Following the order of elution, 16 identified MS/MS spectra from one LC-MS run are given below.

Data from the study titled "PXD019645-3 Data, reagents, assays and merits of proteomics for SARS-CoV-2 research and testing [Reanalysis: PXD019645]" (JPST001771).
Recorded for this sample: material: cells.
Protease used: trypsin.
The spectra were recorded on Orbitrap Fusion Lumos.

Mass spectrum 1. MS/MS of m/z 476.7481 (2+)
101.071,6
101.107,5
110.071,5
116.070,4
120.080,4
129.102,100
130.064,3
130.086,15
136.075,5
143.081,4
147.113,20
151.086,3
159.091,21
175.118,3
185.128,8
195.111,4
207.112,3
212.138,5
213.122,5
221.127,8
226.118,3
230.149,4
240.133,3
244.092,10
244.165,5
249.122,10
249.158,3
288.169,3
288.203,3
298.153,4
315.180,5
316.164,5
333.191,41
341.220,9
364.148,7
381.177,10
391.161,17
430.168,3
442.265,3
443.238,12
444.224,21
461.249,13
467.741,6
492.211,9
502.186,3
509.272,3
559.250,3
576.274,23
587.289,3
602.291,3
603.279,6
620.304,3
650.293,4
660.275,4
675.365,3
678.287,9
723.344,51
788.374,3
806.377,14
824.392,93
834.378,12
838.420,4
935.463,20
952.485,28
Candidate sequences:
#1 KTFDQWK (almost certain)
Peak identities:
- y1-H2O, 129.10
- y6, 824.39
- y5, 723.34
- y2, 333.19
- precursor, 952.49
- y4, 576.27
- imm W, 159.09
- y3-NH3, 444.22
- y1, 147.11
- int(FDQ), 391.16
- y1-NH3, 130.09
- b6, 806.38
- y3, 461.25
- y3-H2O, 443.24
- int(TF), 249.12
- int(DQ), 244.09
- int(TFDQ), 492.21
- int(TF-CO), 221.13
- int(TFD), 364.15
- precursor-H2O 2+, 467.74
- b5-NH3, 603.28
- imm Q, 101.07
- a1, 101.11
- y2-NH3, 316.16
- b2-NH3, 213.12
- y2-H2O, 315.18
- b2-H2O, 212.14
- imm F, 120.08
- b2, 230.15
- b5, 620.30
- y4-NH3, 559.25
- b5-H2O, 602.29
- b6-H2O, 788.37
- int(DQW), 430.17

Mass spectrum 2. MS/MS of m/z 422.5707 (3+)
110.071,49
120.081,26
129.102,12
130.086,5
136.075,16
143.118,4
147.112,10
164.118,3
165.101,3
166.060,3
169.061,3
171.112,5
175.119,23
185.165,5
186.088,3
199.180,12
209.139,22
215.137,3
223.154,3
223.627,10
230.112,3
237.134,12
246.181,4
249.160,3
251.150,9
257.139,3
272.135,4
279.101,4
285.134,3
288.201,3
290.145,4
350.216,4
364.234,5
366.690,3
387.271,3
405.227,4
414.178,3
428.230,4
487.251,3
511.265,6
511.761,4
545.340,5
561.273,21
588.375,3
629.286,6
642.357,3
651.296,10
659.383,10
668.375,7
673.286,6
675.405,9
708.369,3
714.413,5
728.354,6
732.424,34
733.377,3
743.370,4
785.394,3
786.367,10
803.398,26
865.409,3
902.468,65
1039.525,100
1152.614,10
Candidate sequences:
#1 LLHVIEDRDR (almost certain)
Peak identities:
- y8, 1039.53
- y7, 902.47
- imm H, 110.07
- y6, 803.40
- y1, 175.12
- int(HV-CO), 209.14
- y4, 561.27
- int(HV), 237.13
- a2, 199.18
- y9, 1152.61
- y6-NH3, 786.37
- y3 2+, 223.63
- int(LH), 251.15
- y5-NH3, 673.29
- y8-H2O 2+, 511.27
- b3, 364.23
- int(LHV), 350.22
- y2-H2O, 272.14
- y2, 290.15
- y6-H2O, 785.39
- int(LH-CO), 223.15

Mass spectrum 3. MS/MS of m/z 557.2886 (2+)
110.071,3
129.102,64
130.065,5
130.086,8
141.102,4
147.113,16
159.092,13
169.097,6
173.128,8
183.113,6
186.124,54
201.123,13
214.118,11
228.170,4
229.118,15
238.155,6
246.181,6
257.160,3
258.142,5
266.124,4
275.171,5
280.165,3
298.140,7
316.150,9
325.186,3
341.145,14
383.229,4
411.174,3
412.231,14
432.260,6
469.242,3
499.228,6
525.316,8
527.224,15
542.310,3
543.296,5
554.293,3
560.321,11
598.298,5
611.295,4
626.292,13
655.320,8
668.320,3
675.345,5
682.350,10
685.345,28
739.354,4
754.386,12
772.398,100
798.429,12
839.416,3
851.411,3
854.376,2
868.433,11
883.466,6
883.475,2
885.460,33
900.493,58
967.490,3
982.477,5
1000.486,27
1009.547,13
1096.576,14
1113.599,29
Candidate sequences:
#1 LDSLC(cam)LHQK (almost certain)
Peak identities:
- y1-H2O, 129.10
- y7, 885.46
- y5, 685.35
- y8, 1000.49
- y1, 147.11
- b2, 229.12
- y3, 412.23
- a2, 201.12
- y6, 798.43
- y7-NH3, 868.43
- b3, 316.15
- y1-NH3, 130.09
- y4, 525.32
- b3-H2O, 298.14
- y2, 275.17
- y2-NH3, 258.14
- y8-H2O, 982.48
- y2-H2O, 257.16
- y5-NH3, 668.32
- imm H, 110.07

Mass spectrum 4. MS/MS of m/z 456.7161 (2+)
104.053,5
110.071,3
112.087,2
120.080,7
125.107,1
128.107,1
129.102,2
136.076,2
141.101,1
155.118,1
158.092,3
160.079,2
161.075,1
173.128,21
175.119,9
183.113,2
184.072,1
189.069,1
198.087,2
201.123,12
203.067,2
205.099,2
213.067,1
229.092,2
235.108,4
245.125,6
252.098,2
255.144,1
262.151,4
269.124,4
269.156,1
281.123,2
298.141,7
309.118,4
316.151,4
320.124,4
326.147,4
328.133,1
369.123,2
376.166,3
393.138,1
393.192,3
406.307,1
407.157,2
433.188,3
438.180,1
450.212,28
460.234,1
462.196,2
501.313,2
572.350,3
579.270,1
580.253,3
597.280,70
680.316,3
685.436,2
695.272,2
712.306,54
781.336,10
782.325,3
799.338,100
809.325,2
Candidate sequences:
#1 ISDFGMSR (almost certain)
Peak identities:
- y7, 799.34
- y5, 597.28
- y6, 712.31
- y4, 450.21
- a2, 173.13
- b2, 201.12
- y7-H2O, 781.34
- y1, 175.12
- imm F, 120.08
- b3-H2O, 298.14
- y2-NH3, 245.13
- imm M, 104.05
- int(DFG), 320.12
- y2, 262.15
- b3, 316.15
- y3-NH3, 376.17
- y5-NH3, 580.25
- y3, 393.19
- y4-NH3, 433.19
- y1-NH3, 158.09
- b2-H2O, 183.11
- int(SD), 203.07
- int(SDFG), 407.16
- imm R-NH3, 112.09
- y5-H2O, 579.27
- int(GM), 189.07
- int(GM-CO), 161.08

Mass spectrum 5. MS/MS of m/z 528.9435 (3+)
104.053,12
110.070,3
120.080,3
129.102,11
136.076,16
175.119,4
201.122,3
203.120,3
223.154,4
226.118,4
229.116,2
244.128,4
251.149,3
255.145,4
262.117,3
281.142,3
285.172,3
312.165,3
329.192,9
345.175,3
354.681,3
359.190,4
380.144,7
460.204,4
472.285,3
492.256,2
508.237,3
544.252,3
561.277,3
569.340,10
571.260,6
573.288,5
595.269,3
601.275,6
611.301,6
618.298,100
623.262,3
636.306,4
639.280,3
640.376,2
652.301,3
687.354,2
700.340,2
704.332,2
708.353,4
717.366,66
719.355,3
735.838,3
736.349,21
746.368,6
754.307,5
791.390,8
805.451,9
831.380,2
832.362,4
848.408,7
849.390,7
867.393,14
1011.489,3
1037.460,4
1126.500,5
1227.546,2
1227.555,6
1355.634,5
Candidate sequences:
#1 SHPGDPPSGLAPPLSR (highly likely)
Peak identities:
- y5, 569.34
- y1, 175.12
- b9, 832.36
- y4, 472.29
- y5 2+, 285.17
- imm H, 110.07
- y6, 640.38

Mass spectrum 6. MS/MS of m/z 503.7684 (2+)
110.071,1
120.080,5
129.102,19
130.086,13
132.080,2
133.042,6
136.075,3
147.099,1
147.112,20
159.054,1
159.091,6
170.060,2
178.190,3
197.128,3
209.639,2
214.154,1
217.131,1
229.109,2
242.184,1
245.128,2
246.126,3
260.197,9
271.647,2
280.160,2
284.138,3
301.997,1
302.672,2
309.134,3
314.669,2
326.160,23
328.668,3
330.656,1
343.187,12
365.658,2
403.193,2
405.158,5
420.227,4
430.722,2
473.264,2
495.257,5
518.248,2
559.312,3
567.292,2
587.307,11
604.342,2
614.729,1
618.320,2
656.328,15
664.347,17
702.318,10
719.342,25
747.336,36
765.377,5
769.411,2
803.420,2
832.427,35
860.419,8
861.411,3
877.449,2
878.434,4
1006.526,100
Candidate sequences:
#1 WRPFC(cam)LK (almost certain)
Peak identities:
- precursor, 1006.53
- b5, 747.34
- a6, 832.43
- a5, 719.34
- b2-NH3, 326.16
- y1, 147.11
- y1-H2O, 129.10
- y5, 664.35
- y1-NH3, 130.09
- b2, 343.19
- b4, 587.31
- y2, 260.20
- b6, 860.42
- imm W, 159.09
- imm C(cam), 133.04
- precursor-NH3 2+, 495.26
- int(PFC(cam)), 405.16
- imm F, 120.08
- y3, 420.23
- a4, 559.31
- y6-NH3, 803.42
- y4, 567.29
- b5-NH3 2+, 365.66
- y2-H2O, 242.18

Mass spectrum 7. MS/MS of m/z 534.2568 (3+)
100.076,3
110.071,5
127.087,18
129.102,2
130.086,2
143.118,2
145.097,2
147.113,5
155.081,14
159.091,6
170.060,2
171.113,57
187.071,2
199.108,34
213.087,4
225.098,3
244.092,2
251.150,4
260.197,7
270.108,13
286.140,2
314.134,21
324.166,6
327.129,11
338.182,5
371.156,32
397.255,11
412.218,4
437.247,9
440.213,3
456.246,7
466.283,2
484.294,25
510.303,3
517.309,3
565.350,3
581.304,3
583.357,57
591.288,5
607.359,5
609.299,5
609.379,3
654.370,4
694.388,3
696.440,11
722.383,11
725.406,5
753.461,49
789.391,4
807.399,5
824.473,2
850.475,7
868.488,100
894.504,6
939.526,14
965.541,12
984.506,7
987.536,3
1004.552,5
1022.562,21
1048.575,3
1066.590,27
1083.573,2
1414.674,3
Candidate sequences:
#1 WSEDVC(cam)VAHLTQR (highly likely)
Peak identities:
- y8, 984.51
- imm W, 159.09
- y6, 725.41
- y10-NH3 2+, 591.29
- imm H, 110.07
- y5, 654.37
- y12, 1414.67
- y4, 517.31
- y7, 824.47
- y9, 1083.57

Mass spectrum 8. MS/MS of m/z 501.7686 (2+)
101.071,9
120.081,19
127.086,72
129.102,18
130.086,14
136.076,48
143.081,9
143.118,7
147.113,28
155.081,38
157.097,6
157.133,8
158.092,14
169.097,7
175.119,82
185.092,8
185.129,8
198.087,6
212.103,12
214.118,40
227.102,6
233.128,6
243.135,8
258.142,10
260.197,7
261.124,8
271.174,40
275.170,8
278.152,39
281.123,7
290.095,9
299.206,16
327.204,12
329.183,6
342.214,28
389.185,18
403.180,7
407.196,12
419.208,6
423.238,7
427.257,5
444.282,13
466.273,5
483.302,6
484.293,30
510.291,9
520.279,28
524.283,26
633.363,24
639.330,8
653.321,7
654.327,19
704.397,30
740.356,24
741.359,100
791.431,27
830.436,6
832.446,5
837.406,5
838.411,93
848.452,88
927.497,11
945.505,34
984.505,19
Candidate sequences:
#1 GPGSAILEMK (almost certain)
Peak identities:
- b9-H2O, 838.41
- y8, 848.45
- a2, 127.09
- y2, 278.15
- b2, 155.08
- y9, 945.51
- y6, 704.40
- y1, 147.11
- y4, 520.28
- y7, 791.43
- y5, 633.36
- y3-H2O, 389.19
- y1-H2O, 129.10
- y1-NH3, 130.09
- y3, 407.20
- b3, 212.10
- y9-H2O, 927.50
- int(LE), 243.14
- int(AI), 185.13
- int(AI-CO), 157.13
- y2-NH3, 261.12
- b4-H2O, 281.12
- int(GSAI), 329.18
- y8-H2O, 830.44
- int(AILE), 427.26

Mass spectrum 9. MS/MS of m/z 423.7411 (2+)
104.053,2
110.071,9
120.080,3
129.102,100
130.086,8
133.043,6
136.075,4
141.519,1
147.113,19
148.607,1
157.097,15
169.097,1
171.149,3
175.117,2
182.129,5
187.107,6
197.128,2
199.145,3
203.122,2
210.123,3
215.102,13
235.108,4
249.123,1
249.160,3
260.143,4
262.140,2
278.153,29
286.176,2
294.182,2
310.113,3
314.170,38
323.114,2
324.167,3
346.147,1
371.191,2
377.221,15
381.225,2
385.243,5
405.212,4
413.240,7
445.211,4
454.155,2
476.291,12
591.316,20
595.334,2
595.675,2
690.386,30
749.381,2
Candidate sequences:
#1 GVVDVVMK (almost certain)
Peak identities:
- a2, 129.10
- int(VVD), 314.17
- y6, 690.39
- y2, 278.15
- y5, 591.32
- y1, 147.11
- y3, 377.22
- b2, 157.10
- int(VD), 215.10
- y4, 476.29
- y1-NH3, 130.09
- int(VVDV), 413.24
- int(VD-CO), 187.11
- int(DVVM), 445.21
- y2-H2O, 260.14
- int(VV), 199.15
- int(VV-CO), 171.15
- imm M, 104.05
- b4, 371.19

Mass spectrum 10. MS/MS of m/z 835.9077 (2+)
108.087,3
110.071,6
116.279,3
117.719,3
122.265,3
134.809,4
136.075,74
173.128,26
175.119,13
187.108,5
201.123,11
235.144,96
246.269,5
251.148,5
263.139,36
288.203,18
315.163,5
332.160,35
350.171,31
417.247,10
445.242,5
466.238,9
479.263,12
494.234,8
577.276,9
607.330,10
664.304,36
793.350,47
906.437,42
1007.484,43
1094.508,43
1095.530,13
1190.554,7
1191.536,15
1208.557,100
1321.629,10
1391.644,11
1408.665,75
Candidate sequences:
#1 YVSINSTLESC(cam)ELR (almost certain)
Peak identities:
- y10, 1208.56
- a2, 235.14
- y12, 1408.67
- imm Y, 136.08
- y6, 793.35
- y8, 1007.48
- y9, 1094.51
- y7, 906.44
- y5, 664.30
- b2, 263.14
- b3-H2O, 332.16
- b3, 350.17
- int(SI-CO), 173.13
- y2, 288.20
- y10-NH3, 1191.54
- y1, 175.12
- int(SI), 201.12
- y12-NH3, 1391.64
- y11, 1321.63
- y3, 417.25
- y4, 577.28
- y10-H2O, 1190.55
- int(VS), 187.11
- b4-H2O, 445.24
- int(SIN), 315.16

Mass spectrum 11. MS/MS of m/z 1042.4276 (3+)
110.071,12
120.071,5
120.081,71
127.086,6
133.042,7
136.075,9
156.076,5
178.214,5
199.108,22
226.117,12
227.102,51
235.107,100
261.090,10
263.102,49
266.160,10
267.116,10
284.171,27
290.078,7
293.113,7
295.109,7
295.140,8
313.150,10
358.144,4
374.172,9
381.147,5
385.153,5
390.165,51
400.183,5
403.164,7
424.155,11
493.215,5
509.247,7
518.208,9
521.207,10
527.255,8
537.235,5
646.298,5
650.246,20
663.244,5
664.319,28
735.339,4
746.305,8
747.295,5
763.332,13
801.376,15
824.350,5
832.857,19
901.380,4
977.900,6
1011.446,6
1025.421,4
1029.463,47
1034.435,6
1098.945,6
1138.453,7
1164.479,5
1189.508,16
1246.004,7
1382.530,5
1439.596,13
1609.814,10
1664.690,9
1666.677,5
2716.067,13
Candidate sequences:
#1 DFFPEYMELC(cam)EPQSYC(cam)PMHHQDHK (highly likely)
Peak identities:
- a2, 235.11
- imm F, 120.08
- int(PE), 227.10
- int(PEY), 390.17
- b2, 263.10
- y8, 1029.46
- y5, 664.32
- y2, 284.17
- int(PE-CO), 199.11
- int(PEYME), 650.25
- y13 2+, 832.86
- y9, 1189.51
- y6, 801.38
- y11, 1439.60
- int(PEYMEL), 763.33
- y21, 2716.07
- int(PQ), 226.12
- imm H, 110.07
- int(EYM), 424.16
- y2-H2O, 266.16
- int(ME), 261.09
- int(PQS), 313.15
- int(PEYM), 521.21
- int(YM-CO), 267.12
- int(HHQD), 518.21
- int(FPE), 374.17
- imm Y, 136.08
- y13, 1664.69
- y4, 527.26
- int(PMHHQD), 746.31
- int(PQS-H2O), 295.14
- y4-H2O, 509.25
- int(C(cam)E), 290.08
- imm C(cam), 133.04
- int(YM), 295.11
- int(EY), 293.11
- int(ELC(cam)), 403.16
- y8-H2O, 1011.45
- y5-H2O, 646.30
- y13-NH3 2+, 824.35
- int(FPEY), 537.24
- int(ELC(cam)-H2O), 385.15
- y16-NH3 2+, 1025.42

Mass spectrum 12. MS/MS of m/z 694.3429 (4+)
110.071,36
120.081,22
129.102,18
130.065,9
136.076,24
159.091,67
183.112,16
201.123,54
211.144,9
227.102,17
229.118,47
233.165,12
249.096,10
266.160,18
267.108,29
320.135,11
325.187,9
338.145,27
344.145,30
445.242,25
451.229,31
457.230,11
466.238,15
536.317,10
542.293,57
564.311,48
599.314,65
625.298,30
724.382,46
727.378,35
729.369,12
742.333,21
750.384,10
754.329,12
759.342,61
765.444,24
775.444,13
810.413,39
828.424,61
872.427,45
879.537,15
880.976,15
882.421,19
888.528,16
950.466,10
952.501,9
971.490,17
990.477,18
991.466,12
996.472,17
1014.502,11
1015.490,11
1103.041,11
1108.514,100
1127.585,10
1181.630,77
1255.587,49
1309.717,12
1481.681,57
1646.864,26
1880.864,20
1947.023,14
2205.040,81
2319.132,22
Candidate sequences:
#1 LDLDIPVQHYVPEFPEKEYEGEK (highly likely)
Peak identities:
- y9, 1108.51
- y18, 2205.04
- y12, 1481.68
- a2, 201.12
- y10, 1255.59
- b2, 229.12
- int(PVQHYV), 724.38
- imm H, 110.07
- int(DLD), 344.15
- imm Y, 136.08
- imm F, 120.08
- y15, 1880.86
- y7, 882.42
- y1-H2O, 129.10
- y16-NH3 2+, 996.47
- y6, 754.33
- y18 2+, 1103.04
- b4, 457.23
- int(PVQ), 325.19

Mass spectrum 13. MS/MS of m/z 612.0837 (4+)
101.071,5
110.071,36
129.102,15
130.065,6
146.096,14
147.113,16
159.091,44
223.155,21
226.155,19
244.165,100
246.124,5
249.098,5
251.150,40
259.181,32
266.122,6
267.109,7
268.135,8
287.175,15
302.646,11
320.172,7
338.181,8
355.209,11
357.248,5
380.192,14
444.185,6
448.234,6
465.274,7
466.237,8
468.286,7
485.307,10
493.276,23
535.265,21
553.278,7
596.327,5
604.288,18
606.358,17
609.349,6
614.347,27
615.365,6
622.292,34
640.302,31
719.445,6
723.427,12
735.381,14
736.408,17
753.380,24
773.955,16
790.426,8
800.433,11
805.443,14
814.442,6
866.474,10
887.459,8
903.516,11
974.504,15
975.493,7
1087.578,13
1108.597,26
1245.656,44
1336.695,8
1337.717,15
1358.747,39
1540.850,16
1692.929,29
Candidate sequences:
#1 HLSQSSLLLEHLLSSWEQIPK (almost certain)
Peak identities:
- y2, 244.17
- b11, 1245.66
- imm W, 159.09
- b2, 251.15
- b12, 1358.75
- imm H, 110.07
- b6-H2O, 622.29
- b6, 640.30
- y14, 1692.93
- y5, 614.35
- b10, 1108.60
- b7, 753.38
- int(LLEH), 493.28
- b5-H2O, 535.27
- a2, 223.16
- y2-H2O, 226.16
- b13 2+, 736.41
- b14-H2O, 1540.85
- y1, 147.11
- y11, 1337.72
- y1-H2O, 129.10
- int(LEH), 380.19
- b7-H2O, 735.38
- y9, 1087.58
- y15 2+, 903.52
- y6, 800.43
- b8, 866.47
- y4, 485.31
- y13 2+, 790.43
- y7, 887.46
- b3, 338.18
- b5-H2O 2+, 268.14
- b4, 466.24
- b5, 553.28
- int(EH), 267.11
- b3-H2O, 320.17
- y4-NH3, 468.29
- b15-H2O 2+, 814.44
- int(WEQ), 444.19
- b4-H2O, 448.23
- int(EH-H2O), 249.10
- imm Q, 101.07
- y3, 357.25

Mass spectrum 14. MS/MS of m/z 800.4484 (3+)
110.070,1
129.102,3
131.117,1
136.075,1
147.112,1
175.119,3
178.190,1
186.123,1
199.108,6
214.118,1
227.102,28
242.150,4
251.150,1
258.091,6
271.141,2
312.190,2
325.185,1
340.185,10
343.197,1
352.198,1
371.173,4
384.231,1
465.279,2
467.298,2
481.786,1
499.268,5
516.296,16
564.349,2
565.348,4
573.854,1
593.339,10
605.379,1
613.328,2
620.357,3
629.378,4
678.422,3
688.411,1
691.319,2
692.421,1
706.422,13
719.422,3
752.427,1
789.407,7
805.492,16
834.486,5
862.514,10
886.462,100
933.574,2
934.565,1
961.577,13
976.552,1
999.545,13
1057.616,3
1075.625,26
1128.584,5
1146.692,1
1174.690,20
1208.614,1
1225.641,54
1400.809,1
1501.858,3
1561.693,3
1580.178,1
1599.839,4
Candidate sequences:
#1 IQTLHLVGVNVPEIPC(cam)IPMLR (almost certain)
Peak identities:
- y7, 886.46
- y10, 1225.64
- int(PE), 227.10
- b10, 1075.63
- b11, 1174.69
- y4, 516.30
- b7, 805.49
- y8, 999.55
- b6, 706.42
- b9, 961.58
- b8, 862.51
- b5, 593.34
- int(PEI), 340.19
- y6, 789.41
- int(PE-CO), 199.11
- int(PC(cam)), 258.09
- y9, 1128.58
- y4-NH3, 499.27
- int(IPC(cam)), 371.17
- y5, 629.38
- a5, 565.35
- b2, 242.15
- y1, 175.12
- b10-H2O, 1057.62
- int(TLHL), 465.28
- y10 2+, 613.33
- int(GVN), 271.14
- int(VN-CO), 186.12
- int(TLH), 352.20
- b3-H2O, 325.19
- a11, 1146.69
- b6-H2O, 688.41
- b3, 343.20
- int(LH), 251.15
- y10-NH3, 1208.61
- int(VN), 214.12
- imm H, 110.07

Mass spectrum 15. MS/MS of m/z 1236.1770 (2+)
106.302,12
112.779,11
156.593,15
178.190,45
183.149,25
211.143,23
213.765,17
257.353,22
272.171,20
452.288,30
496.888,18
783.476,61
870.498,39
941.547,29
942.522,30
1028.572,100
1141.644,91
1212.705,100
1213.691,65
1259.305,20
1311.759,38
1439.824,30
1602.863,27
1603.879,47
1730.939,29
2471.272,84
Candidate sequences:
#1 TSTPLLQQYQVALSASPLTSLPR (almost certain)
Peak identities:
- y10, 1028.57
- y12, 1212.71
- y11, 1141.64
- y7, 783.48
- y15 M+1, 1603.88
- y8, 870.50
- y13, 1311.76
- int(PLLQ), 452.29
- y14, 1439.82
- y9, 941.55
- y16, 1730.94
- y15, 1602.86
- int(PL-CO), 183.15
- int(PL), 211.14
- y2, 272.17

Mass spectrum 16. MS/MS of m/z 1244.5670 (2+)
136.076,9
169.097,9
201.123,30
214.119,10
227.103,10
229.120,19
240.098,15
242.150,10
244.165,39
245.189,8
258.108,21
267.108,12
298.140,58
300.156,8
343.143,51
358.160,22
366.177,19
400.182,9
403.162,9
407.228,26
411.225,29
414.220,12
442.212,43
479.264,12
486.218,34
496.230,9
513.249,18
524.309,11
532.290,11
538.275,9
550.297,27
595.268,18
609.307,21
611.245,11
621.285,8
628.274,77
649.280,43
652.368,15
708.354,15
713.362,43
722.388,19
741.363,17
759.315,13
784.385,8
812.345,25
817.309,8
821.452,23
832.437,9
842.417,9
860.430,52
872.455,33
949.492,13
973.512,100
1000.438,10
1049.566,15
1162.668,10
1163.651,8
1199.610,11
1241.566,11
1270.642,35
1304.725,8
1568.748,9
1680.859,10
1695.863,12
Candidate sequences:
#1 DIEQYYSTQIDEMPMNVADLI (highly likely)
Peak identities:
- b5, 649.28
- b4, 486.22
- y8, 872.46
- a2, 201.12
- b6, 812.35
- b3, 358.16
- b2, 229.12
- b10, 1241.57
- imm Y, 136.08
- y2, 245.19
- a5, 621.29
Probably co-isolated: EHVLAYFLPEAPAELLQIFDEAALEVVLAMYPK [z=3] - y2 244.17, b2 267.11, b3 366.18, y3 407.23, b4 479.26, b5 550.30, y5 609.31, b6 713.36, y6 722.39, y7 821.45, b7 860.43, b8 973.51, y9 1049.57, b10 1199.61, b11 1270.64, y12 1304.73, b15 1680.86, y15 1695.86